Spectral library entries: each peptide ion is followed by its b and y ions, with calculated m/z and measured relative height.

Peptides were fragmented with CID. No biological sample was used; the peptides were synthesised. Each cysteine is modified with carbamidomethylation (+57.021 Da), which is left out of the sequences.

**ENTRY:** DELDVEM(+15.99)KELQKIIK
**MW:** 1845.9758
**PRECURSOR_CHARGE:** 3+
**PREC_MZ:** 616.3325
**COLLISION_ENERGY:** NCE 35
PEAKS
187.1441   2% [y3++]; 245.0768   100% [b2]
251.1916   1% [y4++]; 260.1969   12% [y2]
315.2209   2% [y5++]; 358.1609   24% [b3]
371.7629   9% [y6++]; 373.2809   10% [y3]
436.2842   5% [y7++]; 473.1878   23% [b4]
488.7182   6% [b8++]; 500.3317   7% [y8++]
501.3759   20% [y4]; 553.2395   13% [b9++]
609.7816   1% [b10++]; 629.4344   48% [y5]
638.3707   57% [y10++]; 673.8109   13% [b11++]
687.9049   44% [y11++]; 701.2988   8% [b6]
737.8583   31% [b12++]; 742.5186   20% [y6]
794.4004   36% [b13++]; 848.3342   4% [b7]
850.9424   51% [b14++]; 866.4817   6% [y14++]
871.5612   22% [y7]; 976.4292   3% [b8]
999.6561   3% [y8]; 1105.4718   10% [b9]
1146.6915   1% [y9]; 1218.5558   2% [b10]
1275.7341   1% [y10]; 1346.6144   4% [b11]
1374.8025   1% [y11]; 1474.7094   1% [b12]
1587.7935   1% [b13]
$$$$

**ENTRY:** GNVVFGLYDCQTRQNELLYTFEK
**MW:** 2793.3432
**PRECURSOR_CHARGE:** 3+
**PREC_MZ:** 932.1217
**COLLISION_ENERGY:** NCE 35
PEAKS
271.1401   1% [b3]; 276.1554   1% [y2]
344.1711   1% [y5++]; 370.2085   4% [b4]
423.2238   3% [y3]; 457.2551   2% [y7++]
517.2769   7% [b5]; 524.2715   4% [y4]
574.2984   2% [b6]; 687.3348   9% [y5]
687.3824   9% [b7]; 720.8777   6% [y11++]
755.8590   3% [b13++]; 771.4016   5% [y12++]
800.4189   10% [y6]; 819.8883   9% [b14++]
835.4308   6% [y13++]; 850.4457   5% [b8]
913.5029   66% [y7]; 915.4462   14% [y14++]
941.4310   1% [b16++]; 965.4727   2% [b9]
972.9597   15% [y15++]; 1042.5455   6% [y8]
1054.4913   42% [y16++]; 1054.5151   42% [b18++]
1111.0333   9% [y17++]; 1125.5034   1% [b10]
1136.0468   4% [b19++]; 1139.5441   70% [y18++]
1156.5885   5% [y9]; 1186.5706   4% [b20++]
1213.0782   100% [y19++]; 1253.5619   2% [b11]
1260.1049   2% [b21++]; 1262.6124   41% [y20++]
1284.6471   4% [y10]; 1312.1467   2% [y21++]
1324.6261   4% [b22++]; 1354.6096   1% [b12]
1541.7958   1% [y12]; 1829.8850   1% [y14]
1881.8549   1% [b16]; 1944.9120   1% [y15]
$$$$

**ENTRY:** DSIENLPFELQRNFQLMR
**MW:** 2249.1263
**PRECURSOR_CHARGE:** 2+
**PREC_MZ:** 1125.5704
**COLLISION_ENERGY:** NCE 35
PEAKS
316.1503   1% [b3]; 419.2435   1% [y3]
445.1929   1% [b4]; 547.3021   1% [y4]
559.2358   1% [b5]; 603.3322   2% [y9++]
667.8535   1% [y10++]; 672.3199   2% [b6]
694.3705   2% [y5]; 741.3878   1% [y11++]
769.3727   1% [b7]; 778.8888   1% [b13++]
789.9141   5% [y12++]; 808.4134   3% [y6]
846.4561   2% [y13++]; 852.4230   1% [b14++]
903.4776   20% [y14++]; 916.4411   1% [b8]
916.4523   1% [b15++]; 964.5145   1% [y7]
967.9989   2% [y15++]; 972.9943   1% [b16++]
1024.5409   2% [y16++]; 1038.5145   1% [b17++]
1045.4836   1% [b9]; 1068.0570   100% [y17++]
1092.5731   1% [y8]; 1158.5677   1% [b10]
1205.6572   3% [y9]; 1286.6263   1% [b11]
1334.6997   1% [y10]; 1442.7274   1% [b12]
1481.7682   1% [y11]; 1556.7704   1% [b13]
1578.8209   1% [y12]; 1691.9050   1% [y13]
1703.8387   1% [b14]; 1805.9479   1% [y14]
1831.8973   1% [b15]; 1934.9905   1% [y15]
1944.9814   1% [b16]
$$$$

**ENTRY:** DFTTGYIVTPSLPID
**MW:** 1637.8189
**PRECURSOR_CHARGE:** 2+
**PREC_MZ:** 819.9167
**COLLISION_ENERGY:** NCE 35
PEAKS
247.1288   1% [y2]; 263.1026   1% [b2]
344.1816   12% [y3]; 364.1503   1% [b3]
457.2657   1% [y4]; 465.1980   1% [b4]
522.2195   1% [b5]; 544.2977   1% [y5]
641.3505   63% [y6]; 685.2828   27% [b6]
742.3981   100% [y7]; 798.3668   19% [b7]
841.4666   11% [y8]; 897.4352   70% [b8]
954.5506   33% [y9]; 998.4829   52% [b9]
1095.5356   1% [b10]; 1117.6140   1% [y10]
1174.6354   1% [y11]; 1182.5677   1% [b11]
1275.6831   1% [y12]; 1295.6519   15% [b12]
1376.7307   1% [y13]; 1392.7046   2% [b13]
$$$$

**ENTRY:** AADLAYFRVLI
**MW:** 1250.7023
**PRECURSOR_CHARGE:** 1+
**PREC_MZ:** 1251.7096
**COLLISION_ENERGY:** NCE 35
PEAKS
371.1925   1% [b4]; 442.2296   1% [b5]
500.3555   1% [y4]; 605.2930   1% [b6]
647.4239   1% [y5]; 752.3614   1% [b7]
810.4872   1% [y6]; 881.5244   9% [y7]
908.4625   10% [b8]; 994.6084   100% [y8]
1007.5309   3% [b9]; 1109.6354   5% [y9]
1120.6150   6% [b10]; 1180.6725   1% [y10]
$$$$

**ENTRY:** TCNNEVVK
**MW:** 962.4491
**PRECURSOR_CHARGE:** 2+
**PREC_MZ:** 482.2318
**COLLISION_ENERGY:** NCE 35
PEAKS
147.1128   8% [y1]; 246.1812   11% [y2]
262.0856   31% [b2]; 345.2496   6% [y3]
351.6927   1% [y6++]; 376.1285   5% [b3]
431.7080   39% [y7++]; 490.1714   1% [b4]
588.3351   11% [y5]; 619.2141   4% [b5]
702.3781   100% [y6]; 718.2825   5% [b6]
817.3509   10% [b7]; 862.4088   3% [y7]
$$$$

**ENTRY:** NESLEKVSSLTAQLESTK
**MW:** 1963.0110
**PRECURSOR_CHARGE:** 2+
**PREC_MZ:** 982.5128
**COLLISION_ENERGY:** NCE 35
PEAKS
331.1248   4% [b3]; 335.1925   7% [y3]
444.2089   4% [b4]; 464.2351   7% [y4]
539.2930   2% [y10++]; 544.2852   2% [b10++]
573.2515   12% [b5]; 577.3192   16% [y5]
582.8090   2% [y11++]; 630.3275   2% [b12++]
632.3432   2% [y12++]; 694.3568   4% [b13++]
696.3907   4% [y13++]; 701.3464   9% [b6]
705.3777   10% [y6]; 776.4149   19% [y7]
800.4149   37% [b7]; 815.4202   4% [b15++]
817.4540   5% [y15++]; 858.9362   2% [b16++]
860.9700   36% [y16++]; 877.4625   36% [y8]
887.4469   16% [b8]; 909.4600   6% [b17++]
925.4913   12% [y17++]; 974.4789   20% [b9]
990.5466   9% [y9]; 1077.5786   26% [y10]
1087.5630   10% [b10]; 1164.6107   100% [y11]
1188.6107   9% [b11]; 1259.6478   6% [b12]
1263.6791   50% [y12]; 1387.7063   3% [b13]
1391.7740   23% [y13]; 1500.7904   6% [b14]
1520.8167   10% [y14]; 1629.8330   8% [b15]
1633.9006   3% [y15]; 1716.8650   2% [b16]
1720.9327   1% [y16]; 1817.9127   1% [b17]
1849.9753   1% [y17]
$$$$

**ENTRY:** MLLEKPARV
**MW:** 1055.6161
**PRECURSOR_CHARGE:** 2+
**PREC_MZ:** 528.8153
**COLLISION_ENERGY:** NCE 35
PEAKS
245.1318   32% [b2]; 274.1874   2% [y2]
285.6897   9% [y5++]; 308.1804   1% [b5++]
345.2245   4% [y3]; 350.2110   3% [y6++]
358.2159   23% [b3]; 392.2253   1% [b7++]
406.7531   95% [y7++]; 442.2773   100% [y4]
463.2951   32% [y8++]; 470.2758   28% [b8++]
487.2585   22% [b4]; 570.3722   57% [y5]
615.3535   3% [b5]; 699.4148   56% [y6]
712.4062   2% [b6]; 783.4433   1% [b7]
812.4988   41% [y7]; 925.5829   3% [y8]
939.5444   1% [b8]
$$$$

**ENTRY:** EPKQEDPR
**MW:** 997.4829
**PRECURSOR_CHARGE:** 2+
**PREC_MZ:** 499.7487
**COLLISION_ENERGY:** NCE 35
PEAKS
175.1190   100% [y1]; 227.1026   68% [b2]
242.1317   13% [b4++]; 272.1717   8% [y2]
355.1976   17% [b3]; 364.1665   3% [b6++]
387.1987   35% [y3]; 435.2274   12% [y7++]
483.2562   24% [b4]; 516.2413   1% [y4]
612.2988   4% [b5]; 644.2998   5% [y5]
727.3257   34% [b6]; 772.3948   8% [y6]
824.3785   85% [b7]; 869.4476   10% [y7]
$$$$

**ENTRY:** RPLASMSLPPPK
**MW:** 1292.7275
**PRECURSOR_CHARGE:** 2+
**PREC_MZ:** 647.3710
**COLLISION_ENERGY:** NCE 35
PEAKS
244.1656   9% [y2]; 254.1611   1% [b2]
341.2183   25% [y3]; 367.2452   1% [b3]
372.1971   1% [b7++]; 385.2175   1% [y7++]
428.7335   2% [y8++]; 428.7391   2% [b8++]
438.2711   64% [y4]; 438.2823   64% [b4]
464.2520   1% [y9++]; 477.2655   9% [b9++]
525.7919   3% [b10++]; 551.3552   2% [y5]
569.3204   2% [y11++]; 574.3182   3% [b11++]
638.3872   47% [y6]; 656.3549   1% [b6]
743.3868   7% [b7]; 769.4277   1% [y7]
856.4597   100% [y8]; 856.4709   100% [b8]
927.4968   1% [y9]; 953.5237   16% [b9]
1040.5809   1% [y10]; 1050.5764   2% [b10]
1137.6337   5% [y11]; 1147.6293   2% [b11]
$$$$